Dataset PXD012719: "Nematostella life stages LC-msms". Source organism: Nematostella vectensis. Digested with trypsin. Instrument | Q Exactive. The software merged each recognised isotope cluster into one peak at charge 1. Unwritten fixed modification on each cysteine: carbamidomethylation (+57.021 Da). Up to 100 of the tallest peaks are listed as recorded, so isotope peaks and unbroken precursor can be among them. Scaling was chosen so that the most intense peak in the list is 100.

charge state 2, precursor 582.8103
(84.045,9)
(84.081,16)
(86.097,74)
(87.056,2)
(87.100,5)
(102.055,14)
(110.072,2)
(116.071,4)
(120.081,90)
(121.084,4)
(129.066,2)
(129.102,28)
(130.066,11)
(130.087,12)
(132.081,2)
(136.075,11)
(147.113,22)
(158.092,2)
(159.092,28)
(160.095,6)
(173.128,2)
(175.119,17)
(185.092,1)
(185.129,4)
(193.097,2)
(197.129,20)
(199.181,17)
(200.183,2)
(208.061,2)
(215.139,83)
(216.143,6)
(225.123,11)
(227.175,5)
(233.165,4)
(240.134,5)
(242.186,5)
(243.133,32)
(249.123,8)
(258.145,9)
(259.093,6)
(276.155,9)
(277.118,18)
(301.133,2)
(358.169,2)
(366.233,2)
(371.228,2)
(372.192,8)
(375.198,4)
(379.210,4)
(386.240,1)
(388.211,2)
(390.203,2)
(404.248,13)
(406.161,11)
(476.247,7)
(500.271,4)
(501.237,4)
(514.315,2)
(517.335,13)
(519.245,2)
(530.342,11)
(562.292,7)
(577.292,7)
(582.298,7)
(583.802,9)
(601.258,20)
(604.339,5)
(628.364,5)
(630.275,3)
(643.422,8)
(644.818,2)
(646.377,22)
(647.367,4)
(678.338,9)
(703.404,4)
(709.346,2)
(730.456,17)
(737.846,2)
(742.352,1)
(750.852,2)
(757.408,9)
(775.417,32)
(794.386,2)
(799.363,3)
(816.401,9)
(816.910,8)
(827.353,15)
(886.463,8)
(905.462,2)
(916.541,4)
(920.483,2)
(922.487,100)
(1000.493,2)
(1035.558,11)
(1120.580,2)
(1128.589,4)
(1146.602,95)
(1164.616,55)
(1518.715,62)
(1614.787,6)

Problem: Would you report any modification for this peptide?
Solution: The answer is no.

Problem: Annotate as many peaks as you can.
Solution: imm(E-H2O) = 84.045, imm(K-NH3) = 84.081, imm(L/I) = 86.097, imm(L/I) iso1 = 87.100, a1 = 102.055, imm(F) = 120.081, imm(F) iso1 = 121.084, y1-H2O = 129.102, y1-NH3 = 130.087, y1 = 147.113, a2 = 215.139, a2 iso1 = 216.143, b2-H2O = 225.123, LK internal = 242.186, b2 = 243.133, FE-CO internal = 249.123, y2-H2O = 258.145, EE internal = 259.093, y2 = 276.155, FE internal = 277.118, ELK internal = 371.228, b3-H2O = 372.192, y6-H2O++ = 379.210, y3-H2O = 386.240, y6++ = 388.211, b3 = 390.203, y3 = 404.248, FEE internal = 406.161, EELK internal = 500.271, b4-H2O = 501.237, y4 = 517.335, b4 = 519.245, y5-H2O = 628.364, b5-H2O = 630.275, y5 = 646.377, y6-H2O = 757.408, y6 = 775.417, y7-NH3 = 905.462, y7 = 922.487, b8-H2O = 1000.493, p = 1164.616

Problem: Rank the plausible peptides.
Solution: ELFEELKEK, 0.99